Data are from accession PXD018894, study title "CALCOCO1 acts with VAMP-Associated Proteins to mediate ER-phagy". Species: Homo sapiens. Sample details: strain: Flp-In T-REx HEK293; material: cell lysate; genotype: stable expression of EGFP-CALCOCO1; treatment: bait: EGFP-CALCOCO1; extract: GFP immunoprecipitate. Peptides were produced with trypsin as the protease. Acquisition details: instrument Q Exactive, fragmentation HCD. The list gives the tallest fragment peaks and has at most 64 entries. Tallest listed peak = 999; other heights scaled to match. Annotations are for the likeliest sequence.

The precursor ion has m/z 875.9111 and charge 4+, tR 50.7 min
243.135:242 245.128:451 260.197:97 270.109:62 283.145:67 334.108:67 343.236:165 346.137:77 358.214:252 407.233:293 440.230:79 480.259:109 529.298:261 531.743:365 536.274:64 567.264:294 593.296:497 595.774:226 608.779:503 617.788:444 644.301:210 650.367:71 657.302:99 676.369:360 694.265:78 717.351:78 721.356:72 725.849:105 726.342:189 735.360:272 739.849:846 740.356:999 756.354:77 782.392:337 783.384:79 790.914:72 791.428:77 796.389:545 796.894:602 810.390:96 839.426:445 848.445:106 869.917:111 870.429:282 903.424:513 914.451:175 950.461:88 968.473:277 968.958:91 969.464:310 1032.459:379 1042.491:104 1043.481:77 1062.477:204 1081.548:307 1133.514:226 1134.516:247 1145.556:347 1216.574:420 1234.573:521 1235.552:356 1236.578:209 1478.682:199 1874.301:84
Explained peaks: 260.20 y(2) | 407.23 y(3) | 536.27 y(4) | 593.30 y(5) | 740.36 y(6) | 903.42 y(7) | 1032.46 y(8) | 1145.56 y(9) | 1216.57 y(10) | 480.26 b(5) | 650.37 b(7) | 810.39 b(8) | 1062.48 b(10) | 531.74 b(10)++ | 1133.51 b(11) | 567.26 b(11)++ | 1234.57 b(12) | 617.79 b(12)++ | 1478.68 b(14) | 739.85 b(14)++ | 796.39 b(15)++ | 869.92 b(16)++ | 1042.49 b(19)++ | 343.24 y(3)-CH4SO | 529.30 y(5)-CH4SO | 676.37 y(6)-CH4SO | 839.43 y(7)-CH4SO | 968.47 y(8)-CH4SO | 608.78 b(12)-H2O++ | 657.30 b(13)-H2O++ | 968.96 b(18)-H2O++ | 1134.52 b(21)-NH3++ | 782.39 a(8) | 243.14 int. LE | 245.13 int. PF | 334.11 int. GEM[+15.9949] | 358.21 int. PFI | 721.36 int. PFIFSE | 796.89 b(15)++ isotope
Possible sequences: {"SAALHGLC[+57.0215]HDATPFIFSEENSALEYFGEM[+15.9949]LK": "99%"}
Mods: carbamidomethylation on C8 and oxidation on M29 | Formula: C156H230N38O50S2 | Bond coverage: 19 of 30 | Observed mass: 3499.615 Da | Residues the ladder does not order: S1-H5, G6-L7, H9-D10, P13-F14, S17-E19, N20-S21, L30-K31